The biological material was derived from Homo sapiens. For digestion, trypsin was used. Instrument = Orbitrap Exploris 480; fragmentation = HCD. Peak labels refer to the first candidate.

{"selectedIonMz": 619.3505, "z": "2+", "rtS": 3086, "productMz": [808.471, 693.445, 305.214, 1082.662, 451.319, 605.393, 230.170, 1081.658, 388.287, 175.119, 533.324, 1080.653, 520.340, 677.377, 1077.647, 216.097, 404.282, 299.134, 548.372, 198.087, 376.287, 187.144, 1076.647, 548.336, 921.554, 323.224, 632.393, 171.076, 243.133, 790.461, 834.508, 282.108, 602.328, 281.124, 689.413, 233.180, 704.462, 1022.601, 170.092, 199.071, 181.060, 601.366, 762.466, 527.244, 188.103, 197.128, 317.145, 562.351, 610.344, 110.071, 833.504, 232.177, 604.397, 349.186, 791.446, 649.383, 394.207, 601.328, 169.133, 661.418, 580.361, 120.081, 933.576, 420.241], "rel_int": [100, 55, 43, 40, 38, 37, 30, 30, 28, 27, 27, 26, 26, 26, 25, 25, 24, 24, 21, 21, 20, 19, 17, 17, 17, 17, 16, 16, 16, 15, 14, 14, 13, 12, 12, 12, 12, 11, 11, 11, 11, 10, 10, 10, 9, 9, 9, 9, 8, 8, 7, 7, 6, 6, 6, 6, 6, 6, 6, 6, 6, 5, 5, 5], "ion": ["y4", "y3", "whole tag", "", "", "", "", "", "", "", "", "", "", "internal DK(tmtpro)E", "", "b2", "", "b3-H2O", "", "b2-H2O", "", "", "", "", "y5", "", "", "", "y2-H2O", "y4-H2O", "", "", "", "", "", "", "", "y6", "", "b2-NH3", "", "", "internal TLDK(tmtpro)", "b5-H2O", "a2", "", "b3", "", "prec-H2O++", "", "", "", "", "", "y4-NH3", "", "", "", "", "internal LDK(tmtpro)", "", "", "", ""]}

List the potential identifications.
QSTLDK(tmtpro)EL
Match probability: 95%

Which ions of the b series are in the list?
b2 and b3.

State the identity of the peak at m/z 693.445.
m/z 693.445 is assigned as y3, that is, the last 3 residues (KEL), charge 1+.